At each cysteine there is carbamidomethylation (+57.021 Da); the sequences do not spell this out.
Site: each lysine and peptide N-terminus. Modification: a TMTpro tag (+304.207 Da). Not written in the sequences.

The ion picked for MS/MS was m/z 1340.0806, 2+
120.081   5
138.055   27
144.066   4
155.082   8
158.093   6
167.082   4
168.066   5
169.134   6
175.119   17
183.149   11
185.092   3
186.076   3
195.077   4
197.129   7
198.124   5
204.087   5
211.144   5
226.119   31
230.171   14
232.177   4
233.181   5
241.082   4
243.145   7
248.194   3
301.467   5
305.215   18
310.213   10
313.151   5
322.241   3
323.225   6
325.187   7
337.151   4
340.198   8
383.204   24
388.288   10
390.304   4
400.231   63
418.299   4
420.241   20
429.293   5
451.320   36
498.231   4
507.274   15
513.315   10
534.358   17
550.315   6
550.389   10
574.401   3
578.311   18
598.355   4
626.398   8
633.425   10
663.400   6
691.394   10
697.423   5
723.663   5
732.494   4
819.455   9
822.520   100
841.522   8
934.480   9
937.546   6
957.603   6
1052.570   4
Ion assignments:
- 175.119: y1 +R
- 400.231: y4 +PGA
- 513.315: y5 +I
- 626.398: y6 +L
- 822.520: y8 +PV
- 937.546: y9 +D
- 1052.570: y10 +D
- 420.241: b1 +D
- 507.274: b2 +S
- 578.311: b3 +A
- 691.394: b4 +L
- 819.455: b5 +Q
- 934.480: b6 +D
- 158.093: y1-NH3
- 383.204: y4-NH3
- 550.315: a3
- 663.400: a4
- 155.082: internal-PG
- 169.134: internal-PV-CO
- 183.149: internal-IP-CO
- 197.129: internal-PV
- 211.144: internal-IP
- 226.119: internal-PGA
- 310.213: internal-PVL
- 305.215: intact tag
Proposed peptides:
1. DSALQDT[Phospho]DDS[Phospho]DDDPVLIPGAR - 0.99
Modified residues: phosphorylation on T7 and phosphorylation on S10
Bonds covered: 13 of 20
Organism: Mus musculus
Observed mass: 2678.147 Da

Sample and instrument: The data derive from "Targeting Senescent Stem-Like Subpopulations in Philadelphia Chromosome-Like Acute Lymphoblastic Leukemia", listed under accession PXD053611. Organism(s): Mus musculus. Sample details: run type: fraction series; material: leukemia cells from xenograft; health: CRLF2-rearranged Ph-like B-cell acute lymphoblastic leukemia; treatment: ruxolitinib in vivo; extract: TiO2 phosphopeptide enrichment; mixed channels: ruxolitinib 0, 3, 7, 28, 56 days in two xenograft models; fraction: 7. Protease for the digest: trypsin. Fragment spectra were generated by HCD and measured on Q Exactive HF.